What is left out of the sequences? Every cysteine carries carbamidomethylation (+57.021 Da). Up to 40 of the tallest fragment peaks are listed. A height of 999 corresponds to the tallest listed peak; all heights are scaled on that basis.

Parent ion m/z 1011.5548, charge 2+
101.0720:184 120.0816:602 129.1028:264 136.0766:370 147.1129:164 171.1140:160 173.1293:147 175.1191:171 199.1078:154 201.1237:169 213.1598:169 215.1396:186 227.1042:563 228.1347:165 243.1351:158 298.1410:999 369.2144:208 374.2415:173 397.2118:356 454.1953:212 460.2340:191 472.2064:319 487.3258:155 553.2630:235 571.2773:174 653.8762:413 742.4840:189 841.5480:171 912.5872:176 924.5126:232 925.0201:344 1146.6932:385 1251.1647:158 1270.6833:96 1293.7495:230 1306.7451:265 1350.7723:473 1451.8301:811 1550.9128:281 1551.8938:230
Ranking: {"SSPEAVTGFSFAVAALLGAVK": 0.99}
Calculated monoisotopic mass: 2021.0833 Da; Mass error: +5.8 ppm; Explained intensity: 75%; Cleavages seen: 12 of 20; Taxon: Homo sapiens; Precursor neutral mass: 2021.095 Da
Fragment annotation:
m/z 120.0816: Imm-F
m/z 129.1028: y1-H2O+
m/z 147.1129: y1+
m/z 171.1140: AV internal
m/z 173.1293: VT-CO internal
m/z 199.1078: PE-CO internal
m/z 201.1237: VT internal
m/z 227.1042: PE internal
m/z 228.1347: GAV internal
m/z 298.1410: PEA internal
m/z 374.2415: y4+
m/z 397.2118: PEAV internal
m/z 454.1953: b5-H2O+
m/z 472.2064: b5+
m/z 487.3258: y5+
m/z 553.2630: b6-H2O+
m/z 571.2773: b6+
m/z 742.4840: y8+
m/z 841.5480: y9+
m/z 912.5872: y10+
m/z 924.5126: y19++
m/z 925.0201: y19++ M+1
m/z 1146.6932: y12+
m/z 1293.7495: y13+
m/z 1350.7723: y14+
m/z 1451.8301: y15+
m/z 1550.9128: y16+

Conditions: The material is from Homo sapiens. Conditions of this sample: material: cell line; clinical group: cervical cancer; strain: ME180. Cleavage enzyme: trypsin. Dissociation method: HCD.